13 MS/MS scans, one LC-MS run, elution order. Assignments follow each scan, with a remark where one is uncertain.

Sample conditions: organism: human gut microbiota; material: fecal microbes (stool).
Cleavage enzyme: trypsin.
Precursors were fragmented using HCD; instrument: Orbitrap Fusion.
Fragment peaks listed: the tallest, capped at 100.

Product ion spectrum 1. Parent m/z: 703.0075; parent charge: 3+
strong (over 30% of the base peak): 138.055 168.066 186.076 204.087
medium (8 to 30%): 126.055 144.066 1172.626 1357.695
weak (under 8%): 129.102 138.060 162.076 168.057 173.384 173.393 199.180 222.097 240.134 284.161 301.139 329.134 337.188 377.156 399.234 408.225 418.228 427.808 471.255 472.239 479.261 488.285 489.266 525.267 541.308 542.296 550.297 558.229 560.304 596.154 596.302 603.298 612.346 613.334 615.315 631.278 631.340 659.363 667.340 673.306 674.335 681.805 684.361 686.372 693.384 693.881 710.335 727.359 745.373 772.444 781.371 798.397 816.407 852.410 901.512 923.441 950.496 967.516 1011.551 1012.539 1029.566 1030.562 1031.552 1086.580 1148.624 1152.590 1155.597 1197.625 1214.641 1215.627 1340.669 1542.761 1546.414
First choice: unidentified

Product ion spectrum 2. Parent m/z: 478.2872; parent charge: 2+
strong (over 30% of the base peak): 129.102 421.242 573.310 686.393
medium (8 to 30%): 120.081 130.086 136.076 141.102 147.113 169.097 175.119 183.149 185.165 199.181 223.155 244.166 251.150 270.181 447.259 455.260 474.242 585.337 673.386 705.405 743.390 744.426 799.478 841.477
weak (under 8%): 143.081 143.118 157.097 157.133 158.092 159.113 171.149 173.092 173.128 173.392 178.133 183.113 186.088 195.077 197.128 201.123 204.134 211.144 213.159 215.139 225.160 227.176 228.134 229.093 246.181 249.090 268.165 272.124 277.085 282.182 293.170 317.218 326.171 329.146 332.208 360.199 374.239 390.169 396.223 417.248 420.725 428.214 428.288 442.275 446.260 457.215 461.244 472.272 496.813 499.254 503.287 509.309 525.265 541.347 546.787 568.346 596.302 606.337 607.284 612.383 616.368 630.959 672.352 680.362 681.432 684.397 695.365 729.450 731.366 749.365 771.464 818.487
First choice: GVLIVNNAR
Chance of being right: 45%
Other contenders: GVIIVNNAR 45%
Peak identities under the best match: 573.310: y5, 129.102: a2, 686.393: y6, 270.181: b3, 474.242: y4, 175.119: y1, 799.478: y7, 157.097: b2, 158.092: y1-NH3, 360.199: y3, 457.215: y4-NH3
Another precursor seems to contribute: IPAVQEAVK, charge 2, m/z 477.78; its peaks: 147.113: y1, 211.144: b2, 246.181: y2, 282.182: b3, 317.218: y3, 446.260: y4, 509.309: b5, 673.386: y6, 744.426: y7, 841.477: y8

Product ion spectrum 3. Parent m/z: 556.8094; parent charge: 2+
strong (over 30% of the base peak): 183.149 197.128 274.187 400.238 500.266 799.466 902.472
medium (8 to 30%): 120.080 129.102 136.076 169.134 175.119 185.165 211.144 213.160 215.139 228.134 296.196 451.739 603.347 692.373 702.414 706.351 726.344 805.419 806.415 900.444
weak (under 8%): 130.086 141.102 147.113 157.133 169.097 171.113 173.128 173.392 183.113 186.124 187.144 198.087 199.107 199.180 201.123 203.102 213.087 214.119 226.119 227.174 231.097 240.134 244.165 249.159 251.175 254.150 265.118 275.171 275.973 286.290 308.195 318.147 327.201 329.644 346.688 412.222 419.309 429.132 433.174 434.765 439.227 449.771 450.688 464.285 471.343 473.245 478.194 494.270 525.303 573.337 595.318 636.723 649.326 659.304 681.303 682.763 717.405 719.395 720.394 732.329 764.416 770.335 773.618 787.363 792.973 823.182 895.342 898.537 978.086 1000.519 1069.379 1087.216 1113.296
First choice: LPPVGPYDVR
Chance of being right: 90%
Other contenders: nothing close
Mods: none
Share of listed intensity explained: 40%
Bond coverage: 7 of 9
Peak identities: 902.472: y8, 500.266: y9^2, 274.187: y2, 183.149: a2, 211.144: b2, 706.351: y6, 136.076: Imm-Y, 451.739: y8^2, 175.119: y1, 805.419: y7, 649.326: y5, 254.150: int(PVG), 308.195: b3, 464.285: b5, 433.174: int(GPYD)

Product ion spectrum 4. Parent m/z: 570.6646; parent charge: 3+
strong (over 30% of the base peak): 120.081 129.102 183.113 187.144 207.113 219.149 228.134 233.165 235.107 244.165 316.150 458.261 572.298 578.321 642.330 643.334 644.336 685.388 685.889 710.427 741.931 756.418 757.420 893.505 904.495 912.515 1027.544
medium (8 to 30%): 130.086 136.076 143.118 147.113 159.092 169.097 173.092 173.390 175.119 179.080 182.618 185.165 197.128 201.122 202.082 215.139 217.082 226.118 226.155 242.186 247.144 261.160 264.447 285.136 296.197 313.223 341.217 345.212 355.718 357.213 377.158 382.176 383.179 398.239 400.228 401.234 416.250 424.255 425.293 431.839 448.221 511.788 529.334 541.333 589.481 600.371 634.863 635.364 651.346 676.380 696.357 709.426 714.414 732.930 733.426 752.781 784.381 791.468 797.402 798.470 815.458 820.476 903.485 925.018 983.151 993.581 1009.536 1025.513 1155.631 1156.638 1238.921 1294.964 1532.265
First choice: no peptide assigned

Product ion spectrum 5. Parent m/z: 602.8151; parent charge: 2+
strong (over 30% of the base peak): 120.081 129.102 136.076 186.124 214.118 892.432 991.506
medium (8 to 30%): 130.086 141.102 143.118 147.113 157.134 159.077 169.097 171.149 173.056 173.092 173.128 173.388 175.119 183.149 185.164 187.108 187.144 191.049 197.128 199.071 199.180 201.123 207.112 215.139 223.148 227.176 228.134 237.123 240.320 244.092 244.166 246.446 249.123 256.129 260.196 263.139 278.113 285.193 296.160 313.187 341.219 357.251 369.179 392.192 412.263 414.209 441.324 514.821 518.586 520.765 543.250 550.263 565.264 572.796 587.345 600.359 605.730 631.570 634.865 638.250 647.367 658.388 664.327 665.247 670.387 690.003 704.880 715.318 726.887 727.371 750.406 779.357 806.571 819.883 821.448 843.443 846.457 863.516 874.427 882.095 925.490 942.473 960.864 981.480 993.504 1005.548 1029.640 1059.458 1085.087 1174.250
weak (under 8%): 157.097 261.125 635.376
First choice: NVVLDEFGSPK
Chance of being right: 90%
Other contenders: nothing close
Mods: none
Share of listed intensity explained: 33%
Bond coverage: 7 of 10
Peak identities: 186.124: a2, 120.081: Imm-F, 991.506: y9, 892.432: y8, 214.118: b2, 129.102: y1-H2O, 779.357: y7, 147.113: y1, 313.187: b3, 130.086: y1-NH3, 244.166: y2, 296.160: b3-NH3, 285.193: a3, 874.427: b8, 664.327: y6

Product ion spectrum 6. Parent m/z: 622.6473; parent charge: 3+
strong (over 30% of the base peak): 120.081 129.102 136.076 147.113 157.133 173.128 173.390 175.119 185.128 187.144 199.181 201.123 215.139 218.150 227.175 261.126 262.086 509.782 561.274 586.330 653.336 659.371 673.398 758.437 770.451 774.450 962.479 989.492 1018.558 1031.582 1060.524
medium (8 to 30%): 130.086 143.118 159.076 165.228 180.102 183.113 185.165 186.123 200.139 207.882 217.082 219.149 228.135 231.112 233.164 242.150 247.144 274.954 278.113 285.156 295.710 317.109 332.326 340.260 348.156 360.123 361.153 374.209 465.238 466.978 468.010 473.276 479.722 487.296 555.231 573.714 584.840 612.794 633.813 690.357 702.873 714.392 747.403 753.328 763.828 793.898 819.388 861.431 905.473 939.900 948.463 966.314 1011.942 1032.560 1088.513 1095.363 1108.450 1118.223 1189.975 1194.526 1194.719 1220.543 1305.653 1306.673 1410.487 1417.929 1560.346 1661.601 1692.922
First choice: SLM(ox)NVPFVTGDKDLDAK
Chance of being right: 95%
Other contenders: nothing close
Mods: oxidation on M3
Share of listed intensity explained: 21%
Bond coverage: 9 of 16
Peak identities: 173.128: a2, 653.336: b12^2, 201.123: b2, 120.081: Imm-F, 129.102: y1-H2O, 561.274: b5, 962.479: y9, 218.150: y2, 147.113: y1, 1305.653: b12, 200.139: y2-H2O, 861.431: y8, 130.086: y1-NH3, 702.873: y13^2, 348.156: b3, 183.113: b2-H2O

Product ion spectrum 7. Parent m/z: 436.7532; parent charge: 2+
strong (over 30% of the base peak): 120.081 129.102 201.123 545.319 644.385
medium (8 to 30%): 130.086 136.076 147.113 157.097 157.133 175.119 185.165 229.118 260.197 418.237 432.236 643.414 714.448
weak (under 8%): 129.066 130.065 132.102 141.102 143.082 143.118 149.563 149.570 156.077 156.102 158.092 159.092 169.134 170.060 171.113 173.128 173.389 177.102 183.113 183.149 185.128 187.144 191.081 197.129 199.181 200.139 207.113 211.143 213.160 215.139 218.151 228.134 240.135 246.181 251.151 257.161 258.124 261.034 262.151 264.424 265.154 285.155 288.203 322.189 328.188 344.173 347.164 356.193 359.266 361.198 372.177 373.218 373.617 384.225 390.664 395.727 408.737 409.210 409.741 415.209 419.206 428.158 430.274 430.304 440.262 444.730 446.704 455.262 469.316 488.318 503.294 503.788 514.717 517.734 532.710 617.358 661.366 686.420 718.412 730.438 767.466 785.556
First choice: DIVIAWR
Chance of being right: 35%
Other contenders: DIVLAWR 35%
Peak identities under the best match: 201.123: a2, 644.385: y5, 545.319: y4, 229.118: b2, 175.119: y1, 432.236: y3, 185.165: int(IV-CO), 157.133: int(IA-CO), 344.173: y2-NH3, 213.160: int(IV), 159.092: Imm-W, 328.188: b3, 185.128: int(IA), 258.124: int(AW), 158.092: y1-NH3, 361.198: y2, 415.209: y3-NH3

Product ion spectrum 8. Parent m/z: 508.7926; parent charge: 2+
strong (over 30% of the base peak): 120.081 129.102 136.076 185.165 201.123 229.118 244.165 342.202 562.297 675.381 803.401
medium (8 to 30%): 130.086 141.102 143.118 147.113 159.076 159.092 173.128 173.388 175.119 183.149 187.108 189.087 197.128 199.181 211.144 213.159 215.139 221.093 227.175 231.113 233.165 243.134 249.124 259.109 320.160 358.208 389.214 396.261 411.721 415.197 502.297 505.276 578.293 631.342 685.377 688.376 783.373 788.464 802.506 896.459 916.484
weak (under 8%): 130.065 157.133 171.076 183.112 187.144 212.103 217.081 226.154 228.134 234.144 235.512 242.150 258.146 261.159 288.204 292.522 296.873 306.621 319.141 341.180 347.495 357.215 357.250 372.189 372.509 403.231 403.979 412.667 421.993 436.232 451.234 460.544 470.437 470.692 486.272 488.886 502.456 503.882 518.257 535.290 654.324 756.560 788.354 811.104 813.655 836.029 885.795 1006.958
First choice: DILIGFNPK
Chance of being right: 50%
Other contenders: DLLIGFNPK 50%
Peak identities under the best match: 201.123: a2, 120.081: Imm-F, 229.118: b2, 562.297: y5, 675.381: y6, 244.165: y2, 129.102: y1-H2O, 342.202: b3, 147.113: y1, 788.464: y7, 130.086: y1-NH3, 358.208: y3, 505.276: y4, 341.180: y3-NH3, 226.154: y2-H2O, 319.141: int(GFN)

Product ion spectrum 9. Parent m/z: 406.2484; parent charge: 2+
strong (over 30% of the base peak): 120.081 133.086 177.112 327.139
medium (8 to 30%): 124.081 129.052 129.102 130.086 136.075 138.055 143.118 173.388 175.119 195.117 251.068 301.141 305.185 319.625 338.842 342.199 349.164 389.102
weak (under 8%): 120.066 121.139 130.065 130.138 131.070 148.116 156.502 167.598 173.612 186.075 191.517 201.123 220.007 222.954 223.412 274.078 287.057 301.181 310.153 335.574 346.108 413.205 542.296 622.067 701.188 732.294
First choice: no confident match

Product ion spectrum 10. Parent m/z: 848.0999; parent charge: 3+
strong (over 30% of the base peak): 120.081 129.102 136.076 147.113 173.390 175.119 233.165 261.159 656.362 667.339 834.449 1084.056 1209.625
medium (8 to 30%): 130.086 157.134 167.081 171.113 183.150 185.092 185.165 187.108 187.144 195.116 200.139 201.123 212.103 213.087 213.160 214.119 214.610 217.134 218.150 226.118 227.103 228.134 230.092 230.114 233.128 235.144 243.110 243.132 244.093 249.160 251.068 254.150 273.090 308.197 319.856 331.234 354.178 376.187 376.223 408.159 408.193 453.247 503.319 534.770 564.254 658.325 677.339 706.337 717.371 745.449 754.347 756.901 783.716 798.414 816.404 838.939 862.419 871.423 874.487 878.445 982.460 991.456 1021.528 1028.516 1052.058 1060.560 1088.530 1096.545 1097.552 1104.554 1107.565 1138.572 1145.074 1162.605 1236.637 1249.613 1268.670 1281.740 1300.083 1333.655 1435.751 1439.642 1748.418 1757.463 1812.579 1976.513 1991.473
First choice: FLDPPLHEFLPNTM(ox)EEITALAK
Chance of being right: 99%
Other contenders: nothing close
Mods: oxidation on M14
Share of listed intensity explained: 35%
Bond coverage: 11 of 21
Peak identities: 120.081: Imm-F, 233.165: a2, 667.339: y12^2, 1209.625: b10, 1084.056: y19^2, 129.102: y1-H2O, 147.113: y1, 261.159: b2, 874.487: y8, 201.123: y2-NH3, 218.150: y2, 376.187: b3, 1097.552: b9+i, 308.197: int(PPL), 1052.058: y19-CH4SO^2, 1096.545: b9, 130.086: y1-NH3, 1104.554: y10-H2O, 503.319: y5, 658.325: y12-H2O^2, 745.449: y7, 1021.528: y9, 200.139: y2-H2O, 331.234: y3, 1333.655: y12

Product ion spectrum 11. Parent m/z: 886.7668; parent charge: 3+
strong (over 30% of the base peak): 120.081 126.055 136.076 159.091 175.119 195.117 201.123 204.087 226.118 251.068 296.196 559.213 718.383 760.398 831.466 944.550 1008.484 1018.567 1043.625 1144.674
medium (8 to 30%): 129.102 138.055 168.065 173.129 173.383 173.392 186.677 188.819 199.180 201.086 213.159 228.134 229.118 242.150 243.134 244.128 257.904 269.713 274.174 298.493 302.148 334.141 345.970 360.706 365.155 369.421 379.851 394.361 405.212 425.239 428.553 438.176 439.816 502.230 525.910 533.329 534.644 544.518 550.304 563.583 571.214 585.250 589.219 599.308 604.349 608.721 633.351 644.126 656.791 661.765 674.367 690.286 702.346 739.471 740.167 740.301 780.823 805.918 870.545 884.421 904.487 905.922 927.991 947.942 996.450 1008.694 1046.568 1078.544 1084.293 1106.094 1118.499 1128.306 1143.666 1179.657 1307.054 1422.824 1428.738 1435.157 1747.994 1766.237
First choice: unidentified

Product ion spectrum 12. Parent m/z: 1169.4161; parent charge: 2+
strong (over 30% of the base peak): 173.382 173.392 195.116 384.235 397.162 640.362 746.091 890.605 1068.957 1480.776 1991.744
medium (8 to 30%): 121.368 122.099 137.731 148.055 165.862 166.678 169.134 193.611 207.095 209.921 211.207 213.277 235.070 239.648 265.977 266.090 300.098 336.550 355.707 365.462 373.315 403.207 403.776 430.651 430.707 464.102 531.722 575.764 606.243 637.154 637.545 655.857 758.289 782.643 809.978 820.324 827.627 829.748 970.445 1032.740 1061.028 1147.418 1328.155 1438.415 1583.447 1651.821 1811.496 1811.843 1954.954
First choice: no confident match

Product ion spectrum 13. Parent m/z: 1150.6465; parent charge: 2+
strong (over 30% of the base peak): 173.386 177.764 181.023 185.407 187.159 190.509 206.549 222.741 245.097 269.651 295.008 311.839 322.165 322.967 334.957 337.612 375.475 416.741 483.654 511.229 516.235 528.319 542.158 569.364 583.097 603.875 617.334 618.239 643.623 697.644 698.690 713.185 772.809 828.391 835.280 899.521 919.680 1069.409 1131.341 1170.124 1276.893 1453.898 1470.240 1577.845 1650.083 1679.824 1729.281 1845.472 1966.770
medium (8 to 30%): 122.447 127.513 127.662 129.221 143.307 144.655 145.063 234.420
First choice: unassigned